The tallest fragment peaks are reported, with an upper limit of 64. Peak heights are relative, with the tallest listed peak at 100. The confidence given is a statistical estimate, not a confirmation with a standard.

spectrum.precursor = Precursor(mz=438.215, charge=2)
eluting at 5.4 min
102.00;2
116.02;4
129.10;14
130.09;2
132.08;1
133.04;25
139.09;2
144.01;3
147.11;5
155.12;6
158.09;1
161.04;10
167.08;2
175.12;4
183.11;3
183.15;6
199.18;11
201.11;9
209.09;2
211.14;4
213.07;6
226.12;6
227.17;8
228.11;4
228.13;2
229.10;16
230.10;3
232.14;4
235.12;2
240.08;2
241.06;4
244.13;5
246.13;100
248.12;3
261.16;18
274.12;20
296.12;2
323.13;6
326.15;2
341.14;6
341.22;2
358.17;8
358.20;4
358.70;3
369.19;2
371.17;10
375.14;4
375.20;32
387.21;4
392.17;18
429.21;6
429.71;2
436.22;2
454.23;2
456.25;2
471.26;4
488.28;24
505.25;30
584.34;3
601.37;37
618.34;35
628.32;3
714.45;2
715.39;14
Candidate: C[Carbamidomethyl]PLIC[Carbamidomethyl]GR [secure, 99%]
Mods: carbamidomethylation on C1 and carbamidomethylation on C5; Elemental formula: C35H62N12O10S2; Calculated monoisotopic mass: 874.4153 Da; Neutral mass: 874.415 Da
What each peak is:
133.04 a1
158.09 y1-NH3
175.12 y1
230.10 a2
232.14 y2
240.08 b2-H2O
358.20 y6 2+
371.17 b3
375.14 y3-NH3
387.21 internal LIC[Carbamidomethyl]
392.17 y3
429.21 prec-H2O 2+
505.25 y4
618.34 y5
715.39 y6

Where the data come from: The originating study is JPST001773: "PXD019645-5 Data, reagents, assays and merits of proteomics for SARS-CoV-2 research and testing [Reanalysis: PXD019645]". The peptides result from digestion with trypsin. Acquired on Orbitrap Fusion Lumos.